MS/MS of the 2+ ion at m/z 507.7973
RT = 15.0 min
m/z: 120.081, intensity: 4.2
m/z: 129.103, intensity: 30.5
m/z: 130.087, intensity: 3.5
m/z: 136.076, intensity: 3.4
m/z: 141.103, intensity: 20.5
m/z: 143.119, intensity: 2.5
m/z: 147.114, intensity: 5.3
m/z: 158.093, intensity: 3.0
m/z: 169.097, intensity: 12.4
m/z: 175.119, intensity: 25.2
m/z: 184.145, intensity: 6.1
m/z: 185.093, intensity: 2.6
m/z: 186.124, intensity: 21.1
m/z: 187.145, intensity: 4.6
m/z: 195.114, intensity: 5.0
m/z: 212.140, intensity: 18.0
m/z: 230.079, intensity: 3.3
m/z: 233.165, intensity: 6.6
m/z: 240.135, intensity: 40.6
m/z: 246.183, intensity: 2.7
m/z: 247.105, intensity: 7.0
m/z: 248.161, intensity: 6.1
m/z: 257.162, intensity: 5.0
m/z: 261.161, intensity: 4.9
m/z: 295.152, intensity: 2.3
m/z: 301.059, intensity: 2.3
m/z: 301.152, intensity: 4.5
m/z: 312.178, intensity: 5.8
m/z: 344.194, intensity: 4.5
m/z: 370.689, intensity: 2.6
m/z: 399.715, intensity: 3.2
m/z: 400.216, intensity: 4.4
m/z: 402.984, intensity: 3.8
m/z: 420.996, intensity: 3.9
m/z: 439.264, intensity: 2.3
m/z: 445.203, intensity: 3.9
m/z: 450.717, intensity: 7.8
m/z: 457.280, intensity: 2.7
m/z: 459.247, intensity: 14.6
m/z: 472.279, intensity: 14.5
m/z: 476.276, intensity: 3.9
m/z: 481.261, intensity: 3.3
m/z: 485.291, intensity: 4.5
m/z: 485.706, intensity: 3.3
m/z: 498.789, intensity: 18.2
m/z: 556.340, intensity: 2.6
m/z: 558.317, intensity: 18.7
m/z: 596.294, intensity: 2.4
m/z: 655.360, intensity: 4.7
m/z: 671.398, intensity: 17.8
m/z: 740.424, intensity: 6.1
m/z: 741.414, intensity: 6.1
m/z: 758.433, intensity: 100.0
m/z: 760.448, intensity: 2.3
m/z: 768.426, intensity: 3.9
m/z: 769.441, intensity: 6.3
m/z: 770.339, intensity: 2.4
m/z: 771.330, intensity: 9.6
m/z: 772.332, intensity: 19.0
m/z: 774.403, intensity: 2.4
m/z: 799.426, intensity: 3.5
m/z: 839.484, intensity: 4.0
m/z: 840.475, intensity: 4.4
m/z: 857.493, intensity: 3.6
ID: AK[Carbamidomethyl]SIVFHR - moderate, 70%
Peak labels:
120.081,imm. F
158.093,y(1)-NH3
175.119,y(1)
240.135,b(2)-NH3
257.162,b(2)
295.152,y(2)-NH3
312.178,y(2)
344.194,b(3)
439.264,b(4)-H2O
457.280,b(4)
459.247,y(3)
472.279,y(7)(2+)
498.789,precursor-H2O(2+)
558.317,y(4)
671.398,y(5)
740.424,y(6)-H2O
758.433,y(6)
840.475,b(7)

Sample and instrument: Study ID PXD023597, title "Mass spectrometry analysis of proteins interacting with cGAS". The biological material was derived from Homo sapiens. Recorded for this sample: strain: HEK293A; material: cell lysate immunoprecipitate; extract: S-protein agarose pull-down, SDS-PAGE gel slices, trypsin digest. The digest was prepared with trypsin. How were the spectra acquired? On LTQ Orbitrap Elite, using HCD.